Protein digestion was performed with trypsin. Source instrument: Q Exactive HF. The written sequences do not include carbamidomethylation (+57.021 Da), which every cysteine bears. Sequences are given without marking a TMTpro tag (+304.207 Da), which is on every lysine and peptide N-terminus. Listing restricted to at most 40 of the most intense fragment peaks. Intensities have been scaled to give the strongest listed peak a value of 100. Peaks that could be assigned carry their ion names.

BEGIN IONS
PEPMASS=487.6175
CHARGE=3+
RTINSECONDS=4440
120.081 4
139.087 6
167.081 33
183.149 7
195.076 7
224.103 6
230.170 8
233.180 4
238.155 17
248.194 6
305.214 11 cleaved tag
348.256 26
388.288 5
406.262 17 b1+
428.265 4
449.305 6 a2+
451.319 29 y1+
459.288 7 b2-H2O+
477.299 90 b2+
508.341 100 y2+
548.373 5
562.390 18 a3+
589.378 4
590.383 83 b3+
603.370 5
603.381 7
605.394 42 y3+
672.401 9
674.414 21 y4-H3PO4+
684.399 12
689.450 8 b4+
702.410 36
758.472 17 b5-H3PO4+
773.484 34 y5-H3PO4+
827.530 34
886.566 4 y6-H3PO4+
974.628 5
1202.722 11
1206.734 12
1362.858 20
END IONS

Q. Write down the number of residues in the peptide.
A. A total of 8 residues.

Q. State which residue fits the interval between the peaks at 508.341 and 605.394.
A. The interval measures 97.053 and matches proline (P), residue mass 97.053.

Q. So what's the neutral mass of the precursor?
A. Mass (neutral) 1459.831 Da, computed as (m/z − 1.00728) × 3.

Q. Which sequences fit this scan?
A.
- TALVS[Phospho]PGK 0.99

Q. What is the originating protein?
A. G protein-regulated inducer of neurite outgrowth 1 (Gprin1, A0A8I6AJM0), residues 502 to 509.

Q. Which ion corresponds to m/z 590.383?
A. That peak, m/z 590.383, is b3+: the first 3 residues (TAL), charge 1+.

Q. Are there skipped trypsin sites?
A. No, none.

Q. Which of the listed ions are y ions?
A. y1, y2 and y3.